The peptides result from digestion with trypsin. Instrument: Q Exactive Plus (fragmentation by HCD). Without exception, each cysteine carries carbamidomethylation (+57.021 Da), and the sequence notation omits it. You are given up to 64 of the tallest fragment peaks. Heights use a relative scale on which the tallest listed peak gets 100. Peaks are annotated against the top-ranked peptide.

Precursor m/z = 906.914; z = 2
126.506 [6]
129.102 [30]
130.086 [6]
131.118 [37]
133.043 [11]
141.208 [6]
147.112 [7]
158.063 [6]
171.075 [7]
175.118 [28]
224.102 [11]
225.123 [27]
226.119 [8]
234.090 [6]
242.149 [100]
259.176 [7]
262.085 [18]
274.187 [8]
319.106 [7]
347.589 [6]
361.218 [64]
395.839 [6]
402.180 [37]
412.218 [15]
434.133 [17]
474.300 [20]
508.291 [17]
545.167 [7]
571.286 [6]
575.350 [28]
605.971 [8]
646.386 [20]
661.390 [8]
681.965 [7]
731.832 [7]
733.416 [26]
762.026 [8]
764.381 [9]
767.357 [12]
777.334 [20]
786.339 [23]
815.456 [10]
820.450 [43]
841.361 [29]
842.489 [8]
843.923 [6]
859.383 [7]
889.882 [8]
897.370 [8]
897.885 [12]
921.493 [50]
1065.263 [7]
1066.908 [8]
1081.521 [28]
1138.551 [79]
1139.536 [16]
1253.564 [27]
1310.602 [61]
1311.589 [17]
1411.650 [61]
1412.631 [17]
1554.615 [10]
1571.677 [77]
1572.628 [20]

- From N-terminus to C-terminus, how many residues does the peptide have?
  17 residues.

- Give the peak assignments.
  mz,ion
175.118,y1 +R
274.187,y2 +V
361.218,y3 +S
474.300,y4 +I
575.350,y5 +T
646.386,y6 +A
733.416,y7 +S
820.450,y8 +S
921.493,y9 +T
1081.521,y10 +C
1138.551,y11 +G
1253.564,y12 +N[Deamidated]
1310.602,y13 +G
1411.650,y14 +T
1571.677,y15 +C
786.339,y15^2+
242.149,b2 +IQ
402.180,b3 +C
777.334,y15-H2O^2+
841.361,y16-H2O^2+
225.123,b2-NH3
234.090,CT-CO internal
262.085,CT internal
319.106,CTG internal
434.133,CTGN[Deamidated] internal
133.043,imm(C(cam))

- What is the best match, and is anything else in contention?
  IQCTGN[Deamidated]GCTSSATISVR (prob. 0.98)

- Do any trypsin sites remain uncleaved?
  The peptide contains none.

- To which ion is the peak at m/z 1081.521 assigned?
  The signal at m/z 1081.521 is annotated y10: the last 10 residues (CTSSATISVR), charge 1+.

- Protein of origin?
  Chitin-binding type-1 domain-containing protein (Mp_7g03030, A0AAF6BVL1), residues 215 to 231.